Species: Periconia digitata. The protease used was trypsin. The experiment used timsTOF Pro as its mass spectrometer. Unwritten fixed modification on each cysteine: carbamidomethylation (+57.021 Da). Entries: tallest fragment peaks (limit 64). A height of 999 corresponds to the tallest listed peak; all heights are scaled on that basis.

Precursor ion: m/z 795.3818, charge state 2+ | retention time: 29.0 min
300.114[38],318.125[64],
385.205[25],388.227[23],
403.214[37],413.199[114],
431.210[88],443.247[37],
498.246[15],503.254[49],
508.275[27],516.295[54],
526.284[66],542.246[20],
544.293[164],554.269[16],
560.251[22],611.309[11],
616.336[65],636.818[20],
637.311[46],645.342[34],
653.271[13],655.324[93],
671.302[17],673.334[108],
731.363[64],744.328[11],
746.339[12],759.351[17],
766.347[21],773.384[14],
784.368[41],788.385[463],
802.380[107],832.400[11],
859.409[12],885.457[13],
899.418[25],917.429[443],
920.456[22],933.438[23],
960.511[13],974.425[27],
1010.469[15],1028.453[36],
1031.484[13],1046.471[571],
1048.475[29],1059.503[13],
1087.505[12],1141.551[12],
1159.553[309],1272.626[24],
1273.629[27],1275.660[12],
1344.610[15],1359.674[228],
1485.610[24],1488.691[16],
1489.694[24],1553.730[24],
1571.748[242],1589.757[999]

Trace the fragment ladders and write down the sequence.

Precursor (2+) at m/z 795.3818: neutral mass 1588.749 Da.

Starting from water plus a proton (19.018), the y series reads from the C-terminus:
y(n) 388.227: +369.209 = a stretch that the mass alone does not identify
y(n) 503.254: +115.027 = D
y(n) 616.336: +113.082 = L/I
y(n) 731.363: +115.027 = D
y(n) 788.385: +57.022 = G
y(n) 917.429: +129.044 = E
y(n) 1046.471: +129.042 = E
y(n) 1159.553: +113.082 = L/I
y(n) 1272.626: +113.073 = L/I
y(n) 1359.674: +87.048 = S
Last y ion to MH+: 230.08 = a gap that could be E + T

The b-ion series, read from the N-terminus, with a start of 1.007 (one proton):
b(n) 318.125: +317.118 = a gap that could be M + W
b(n) 431.210: +113.085 = L/I
b(n) 544.293: +113.083 = L/I
b(n) 673.334: +129.041 = E
b(n) 802.380: +129.046 = E
b(n) 859.409: +57.029 = G
b(n) 974.425: +115.016 = D
b(n) 1087.505: +113.080 = L/I
b(n) 1344.610: +257.105 = a gap that could be A + W, or E + Q
Spacing between the final b ion and MH+ minus water: 227.14 = a gap that could be A + R, or L/I + N, or Q + V

b 1344.610 plus y 388.227 differs from the neutral mass plus two protons by 142.07 = a gap consistent with A + A

Putting the steps together: <230.08>SLLEEGDLD<142.07><227.14>. This is not a full sequence. L stands for leucine or isoleucine, which have the same mass.

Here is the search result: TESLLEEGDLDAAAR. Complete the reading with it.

- TE: calculated 230.090, observed 230.08
- AA: calculated 142.074, observed 142.07
- AR: calculated 227.138, observed 227.14
The peptide's calculated mass is 1588.758 Da.

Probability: 99%
Explained peaks:
mz,ion
300.114,b3-H2O
318.125,b3
388.227,y4
403.214,a4
413.199,b4-H2O
431.210,b4
443.247,internal ESLL
503.254,y5
516.295,a5
526.284,b5-H2O
544.293,b5
616.336,y6
636.818,y12++
645.342,a6
655.324,b6-H2O
673.334,b6
731.363,y7
784.368,b7-H2O
788.385,y8
802.380,b7
859.409,b8
899.418,y9-H2O
917.429,y9
974.425,b9
1028.453,y10-H2O
1046.471,y10
1087.505,b10
1141.551,y11-H2O
1159.553,y11
1272.626,y12
1273.629,y12 iso1
1344.610,b13
1359.674,y13
1488.691,y14
1489.694,y14 iso1
1589.757,prec